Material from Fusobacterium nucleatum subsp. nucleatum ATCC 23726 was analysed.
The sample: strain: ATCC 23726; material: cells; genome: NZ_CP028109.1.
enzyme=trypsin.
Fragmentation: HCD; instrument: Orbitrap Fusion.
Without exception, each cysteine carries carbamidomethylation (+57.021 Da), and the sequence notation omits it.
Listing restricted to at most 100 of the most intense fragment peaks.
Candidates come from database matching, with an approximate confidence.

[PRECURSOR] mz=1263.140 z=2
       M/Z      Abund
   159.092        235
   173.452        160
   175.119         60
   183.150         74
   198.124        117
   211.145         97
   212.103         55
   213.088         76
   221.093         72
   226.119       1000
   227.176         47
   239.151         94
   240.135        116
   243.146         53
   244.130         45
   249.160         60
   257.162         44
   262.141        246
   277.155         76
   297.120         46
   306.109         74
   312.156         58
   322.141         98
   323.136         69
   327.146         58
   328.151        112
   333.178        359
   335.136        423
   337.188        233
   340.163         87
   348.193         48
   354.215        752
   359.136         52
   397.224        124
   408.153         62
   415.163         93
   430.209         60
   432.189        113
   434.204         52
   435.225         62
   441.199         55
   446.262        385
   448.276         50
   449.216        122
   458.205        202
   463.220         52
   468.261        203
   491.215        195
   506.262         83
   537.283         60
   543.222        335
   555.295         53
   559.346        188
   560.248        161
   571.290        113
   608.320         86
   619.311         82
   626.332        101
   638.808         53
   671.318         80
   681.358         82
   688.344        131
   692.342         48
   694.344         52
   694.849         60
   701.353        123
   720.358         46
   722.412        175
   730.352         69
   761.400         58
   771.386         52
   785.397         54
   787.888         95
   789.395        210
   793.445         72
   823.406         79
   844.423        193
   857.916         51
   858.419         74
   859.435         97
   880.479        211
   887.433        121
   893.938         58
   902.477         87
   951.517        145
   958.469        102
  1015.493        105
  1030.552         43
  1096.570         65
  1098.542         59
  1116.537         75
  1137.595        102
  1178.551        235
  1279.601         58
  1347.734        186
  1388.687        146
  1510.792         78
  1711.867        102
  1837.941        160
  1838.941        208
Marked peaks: internal PQK = 354.215, b3 = 335.136, y4 = 446.262, y3 = 333.178, b5-NH3 = 543.222, y2 = 262.141, immonium W = 159.092, b10 = 1178.551, y8 = 880.479, y16 13C = 1838.941, internal NPQK = 468.261, internal PTEY = 491.215, y5 = 559.346, y12 = 1347.734, y6 = 722.412, b5 = 560.248, y16 = 1837.941, b12 = 1388.687, y9 = 951.517, b6 = 688.344, internal PLW = 397.224, internal PTEYPL = 701.353, b4 = 432.189, internal PTE = 328.151, b9 = 1015.493, y10 = 1137.595, internal PLWASA = 626.332, internal SAY = 322.141, b13++ = 787.888, b4-NH3 = 415.163, internal NPQ = 340.163, internal PQKPTE = 681.358, b6-NH3 = 671.318, b14++ = 823.406, y13 = 1510.792, b15-H2O++ 13C = 858.419, y7 = 793.445, b2 = 221.093, internal SAYI = 435.225, b12++ = 694.849, b7 = 785.397, internal PLWAS = 555.295, b15-H2O++ = 857.916, internal AYI = 348.193, y2-H2O = 244.130
Suggested sequence: YGNPQKPTEYPLWASAYIIADK, 0.99
Monoisotopic mass: 2524.2638 Da | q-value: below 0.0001 | Species: Fusobacterium nucleatum | Order not shown by the fragments: Y1-G2, T8-E9, P11-L12, D21-K22